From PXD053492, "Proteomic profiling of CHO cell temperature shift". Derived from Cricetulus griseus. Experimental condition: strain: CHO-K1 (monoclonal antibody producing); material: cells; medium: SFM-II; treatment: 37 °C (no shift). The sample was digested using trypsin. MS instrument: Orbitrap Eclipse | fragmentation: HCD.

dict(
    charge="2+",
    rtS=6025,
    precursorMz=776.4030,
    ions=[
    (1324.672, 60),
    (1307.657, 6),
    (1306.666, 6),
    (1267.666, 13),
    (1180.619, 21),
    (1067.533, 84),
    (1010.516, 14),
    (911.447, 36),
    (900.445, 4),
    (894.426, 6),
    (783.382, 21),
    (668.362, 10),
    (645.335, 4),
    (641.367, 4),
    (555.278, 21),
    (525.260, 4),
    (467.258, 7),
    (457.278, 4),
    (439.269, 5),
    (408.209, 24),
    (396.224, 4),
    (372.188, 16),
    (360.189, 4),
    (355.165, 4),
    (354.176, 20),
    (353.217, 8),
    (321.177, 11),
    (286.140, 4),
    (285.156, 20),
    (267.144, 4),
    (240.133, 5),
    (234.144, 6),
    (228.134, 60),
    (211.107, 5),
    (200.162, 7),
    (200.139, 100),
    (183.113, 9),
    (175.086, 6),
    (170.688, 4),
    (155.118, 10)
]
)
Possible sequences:
#1 NLGSLGVQDLFSSSK: 0.99
Molecular formula: C67H110N18O24
Backbone bonds with an ion: 12 of 14
Taxon: Cricetulus griseus
Specificity: one end was not made by the enzyme
Order not fixed by the main ion series: N1-L2, S14-K15
Fragment assignments: 234.144 y2 +SK; 321.177 y3 +S; 408.209 y4 +S; 555.278 y5 +F; 668.362 y6 +L; 783.382 y7 +D; 911.447 y8 +Q; 1010.516 y9 +V; 1067.533 y10 +G; 1180.619 y11 +L; 1267.666 y12 +S; 1324.672 y13 +G; 228.134 b2 +NL; 285.156 b3 +G; 372.188 b4 +S; 641.367 b7 +LGV; 894.426 y8-NH3; 1306.666 y13-H2O; 1307.657 y13-NH3; 211.107 b2-NH3; 267.144 b3-H2O; 354.176 b4-H2O; 355.165 b4-NH3; 467.258 b5-H2O; 525.260 b6-NH3; 200.139 a2